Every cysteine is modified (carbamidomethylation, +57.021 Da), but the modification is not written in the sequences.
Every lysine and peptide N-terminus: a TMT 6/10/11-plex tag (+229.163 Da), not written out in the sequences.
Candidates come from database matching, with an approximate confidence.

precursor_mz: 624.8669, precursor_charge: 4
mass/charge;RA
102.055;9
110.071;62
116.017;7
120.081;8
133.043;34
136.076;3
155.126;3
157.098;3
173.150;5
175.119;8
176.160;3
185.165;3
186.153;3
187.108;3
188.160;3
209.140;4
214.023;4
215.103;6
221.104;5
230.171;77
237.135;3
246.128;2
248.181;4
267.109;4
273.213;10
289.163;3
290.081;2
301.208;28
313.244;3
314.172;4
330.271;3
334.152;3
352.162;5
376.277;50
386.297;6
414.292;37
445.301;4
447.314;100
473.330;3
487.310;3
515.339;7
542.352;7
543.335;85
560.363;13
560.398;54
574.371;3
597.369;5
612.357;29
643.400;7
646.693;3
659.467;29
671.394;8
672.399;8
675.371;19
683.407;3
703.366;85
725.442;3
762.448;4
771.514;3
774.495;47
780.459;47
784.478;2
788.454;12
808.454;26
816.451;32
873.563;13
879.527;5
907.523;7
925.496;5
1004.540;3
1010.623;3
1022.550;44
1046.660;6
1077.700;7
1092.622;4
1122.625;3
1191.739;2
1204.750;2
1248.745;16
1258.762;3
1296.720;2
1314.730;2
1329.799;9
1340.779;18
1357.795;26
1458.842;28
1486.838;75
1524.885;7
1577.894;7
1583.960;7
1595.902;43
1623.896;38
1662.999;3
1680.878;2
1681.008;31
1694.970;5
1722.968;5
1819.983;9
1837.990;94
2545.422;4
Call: ALECLPSKEHVDVIAK
Est. probability: 0.99
Mods: only the fixed ones | Elemental formula: C103[13C]12H193N24[15N]3O31S | Bond coverage: 14 of 15 | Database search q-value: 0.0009 | Protein match: Protein RRP5 homolog (PDCD11, Q14690) | Species: Homo sapiens | Neutral mass: 2495.438 Da | Residues whose order the peaks leave open: S7-K8
Annotation: 376.28 -> y1, 447.31 -> y2, 560.40 -> y3, 659.47 -> y4, 774.50 -> y5, 873.56 -> y6, 1010.62 -> y7, 1583.96 -> y10, 1681.01 -> y11, 301.21 -> b1, 414.29 -> b2, 543.34 -> b3, 703.37 -> b4, 816.45 -> b5, 1357.80 -> b8, 1486.84 -> b9, 1623.90 -> b10, 1722.97 -> b11, 1837.99 -> b12, 1663.00 -> y11-H2O, 1340.78 -> b8-NH3, 1819.98 -> b12-H2O, 273.21 -> a1, 386.30 -> a2, 515.34 -> a3, 675.37 -> a4, 788.45 -> a5, 1329.80 -> a8, 1458.84 -> a9, 1595.90 -> a10, 1694.97 -> a11, 187.11 -> int(VD-CO), 209.14 -> int(HV-CO), 215.10 -> int(VD), 237.14 -> int(HV), 267.11 -> int(EH), 290.08 -> int(EC), 314.17 -> int(VDV), 352.16 -> int(HVD), 445.30 -> int(SK), 487.31 -> int(KE), 542.35 -> int(PSK), 671.39 -> int(PSKE), 808.45 -> int(PSKEH), 907.52 -> int(PSKEHV), 102.06 -> imm(E), 110.07 -> imm(H), 133.04 -> imm(C(cam)), 230.17 -> tag ion

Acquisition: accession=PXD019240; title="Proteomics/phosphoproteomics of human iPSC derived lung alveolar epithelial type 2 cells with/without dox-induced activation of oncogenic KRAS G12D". Sample species: Homo sapiens. The digestion used trypsin. The peptides were measured on Q Exactive HF-X. Peaks come from MaxQuant's processed lists, in which most multiply charged fragments are given as 1+.